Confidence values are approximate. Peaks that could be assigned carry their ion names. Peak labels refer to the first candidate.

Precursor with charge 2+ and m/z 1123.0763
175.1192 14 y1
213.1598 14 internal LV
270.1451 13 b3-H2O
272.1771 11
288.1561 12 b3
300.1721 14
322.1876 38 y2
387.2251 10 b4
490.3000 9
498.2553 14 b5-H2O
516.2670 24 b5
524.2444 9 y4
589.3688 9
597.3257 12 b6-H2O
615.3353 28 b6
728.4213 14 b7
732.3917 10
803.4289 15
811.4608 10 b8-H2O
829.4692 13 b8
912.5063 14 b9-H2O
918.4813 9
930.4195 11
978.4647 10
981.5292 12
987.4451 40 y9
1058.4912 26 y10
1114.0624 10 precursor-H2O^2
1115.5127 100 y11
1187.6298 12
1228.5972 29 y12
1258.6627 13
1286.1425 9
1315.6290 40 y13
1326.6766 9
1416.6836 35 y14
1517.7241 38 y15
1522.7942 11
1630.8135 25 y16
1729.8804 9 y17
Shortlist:
- SSLVEVLTTSIGAGGTTFSDFR, 99%
Formula: C98H157N25O35 | Explained intensity: 78% | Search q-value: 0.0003 | Neutral mass: 2244.138 Da

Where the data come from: Sample details: organism: Synechococcus; treatment: cyanophage infection. Proteins were digested with trypsin. Measured on Q Exactive (HCD).